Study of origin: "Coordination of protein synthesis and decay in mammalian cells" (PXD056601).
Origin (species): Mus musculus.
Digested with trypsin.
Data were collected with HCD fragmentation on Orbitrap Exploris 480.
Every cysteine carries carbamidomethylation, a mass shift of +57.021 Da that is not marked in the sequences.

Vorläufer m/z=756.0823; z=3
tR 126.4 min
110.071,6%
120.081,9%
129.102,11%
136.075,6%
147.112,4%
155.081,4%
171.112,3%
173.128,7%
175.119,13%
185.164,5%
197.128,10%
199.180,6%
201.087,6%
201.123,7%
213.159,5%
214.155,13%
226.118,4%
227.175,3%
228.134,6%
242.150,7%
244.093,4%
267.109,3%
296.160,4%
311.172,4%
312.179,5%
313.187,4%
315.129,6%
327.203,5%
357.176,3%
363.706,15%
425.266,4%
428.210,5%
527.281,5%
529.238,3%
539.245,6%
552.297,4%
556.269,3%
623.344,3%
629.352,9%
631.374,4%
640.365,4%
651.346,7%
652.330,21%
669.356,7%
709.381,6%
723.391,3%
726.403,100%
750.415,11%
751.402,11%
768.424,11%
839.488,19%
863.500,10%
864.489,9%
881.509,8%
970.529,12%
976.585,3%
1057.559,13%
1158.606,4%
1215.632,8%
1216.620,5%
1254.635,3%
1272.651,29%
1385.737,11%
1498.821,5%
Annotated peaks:
* 175.119 = y(1)
* 312.179 = y(2)
* 425.266 = y(3)
* 629.352 = y(5)
* 726.403 = y(6)
* 363.706 = y(6)²⁺
* 839.488 = y(7)
* 970.529 = y(8)
* 1057.559 = y(9)
* 1158.606 = y(10)
* 1215.632 = y(11)
* 1272.651 = y(12)
* 1385.737 = y(13)
* 1498.821 = y(14)
* 242.150 = b(2)
* 313.187 = b(3)
* 556.269 = b(5)
* 669.356 = b(6)
* 768.424 = b(7)
* 881.509 = b(8)
* 709.381 = y(6)-NH3
* 1254.635 = y(12)-H2O
* 296.160 = b(3)-NH3
* 539.245 = b(5)-NH3
* 651.346 = b(6)-H2O
* 652.330 = b(6)-NH3
* 751.402 = b(7)-NH3
* 863.500 = b(8)-H2O
* 864.489 = b(8)-NH3
* 976.585 = b(9)-H2O
* 214.155 = a(2)
* 750.415 = precursor-NH3³⁺
* 155.081 = int(PG)
* 171.112 = int(IG)
* 185.164 = int(LV-CO)
* 199.180 = int(II-CO)
* 201.087 = int(AE)
* 213.159 = int(LV)
* 227.175 = int(II)
* 228.134 = int(NL)
* 244.093 = int(EN)
* 315.129 = int(AEN)
* 327.203 = int(NLV)
* 357.176 = int(ENL)
* 552.297 = int(PGFLH)
* 110.071 = immonium H
* 120.081 = immonium F
Assignment: QLAENLVIIGGTSMLPGFLHR
Est. probability: 0.99
Close rivals: none found
Chemical formula: C102H168N28O28S
Calculated monoisotopic mass: 2265.2304 Da
Bond coverage: 17 of 20
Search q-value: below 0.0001
Organism: Mus musculus
Observed mass: 2265.225 Da
Order not fixed by the main ion series: Q1-L2, E4-N5, G17-F18